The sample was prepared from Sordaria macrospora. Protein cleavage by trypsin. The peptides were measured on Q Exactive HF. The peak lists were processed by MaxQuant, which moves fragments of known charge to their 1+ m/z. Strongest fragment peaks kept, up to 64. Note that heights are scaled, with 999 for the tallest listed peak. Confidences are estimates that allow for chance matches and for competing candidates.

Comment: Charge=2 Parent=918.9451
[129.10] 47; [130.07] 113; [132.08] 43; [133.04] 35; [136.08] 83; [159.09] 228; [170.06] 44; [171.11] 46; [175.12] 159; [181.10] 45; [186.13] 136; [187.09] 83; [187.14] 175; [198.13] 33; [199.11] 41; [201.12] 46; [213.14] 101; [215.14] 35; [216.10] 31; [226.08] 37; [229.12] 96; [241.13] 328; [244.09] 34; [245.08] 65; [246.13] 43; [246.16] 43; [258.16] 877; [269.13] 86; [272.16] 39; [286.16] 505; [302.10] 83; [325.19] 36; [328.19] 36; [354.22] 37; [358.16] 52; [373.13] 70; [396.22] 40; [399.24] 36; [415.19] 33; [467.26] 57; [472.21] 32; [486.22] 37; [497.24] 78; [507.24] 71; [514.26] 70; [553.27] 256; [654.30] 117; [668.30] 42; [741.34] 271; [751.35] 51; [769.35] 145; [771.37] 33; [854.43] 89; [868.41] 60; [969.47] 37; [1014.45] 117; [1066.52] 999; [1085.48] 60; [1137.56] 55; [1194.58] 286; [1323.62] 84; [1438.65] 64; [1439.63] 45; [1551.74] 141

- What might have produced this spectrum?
  WVLDEGAPTVTDSSGFR
Match probability: 99%

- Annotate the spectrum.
  175.12 y1 | 553.27 y5 | 668.30 y6 | 769.35 y7 | 1066.52 y10 | 1137.56 y11 | 1194.58 y12 | 1323.62 y13 | 1438.65 y14 | 1551.74 y15 | 286.16 b2 | 399.24 b3 | 514.26 b4 | 771.37 b7 | 868.41 b8 | 969.47 b9 | 258.16 a2 | 171.11 internal PT-28 | 181.10 internal PT-18 | 199.11 internal PT | 201.12 internal TV | 229.12 internal LD | 245.08 internal DE | 302.10 internal DEG | 328.19 internal VLD | 358.16 internal LDE | 373.13 internal DEGA | 415.19 internal LDEG | 159.09 imm(W)

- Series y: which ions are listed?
  y1, y5, y6, y7, y10, y11, y12, y13, y14 and y15.

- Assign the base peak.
  mz=1066.52; ion=y10; description=the last 10 residues (PTVTDSSGFR), charge 1+

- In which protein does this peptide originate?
  AMP-activated protein kinase glycogen-binding domain-containing protein (SMACR_07073, A0A8S8ZLW7), residues 73 to 89.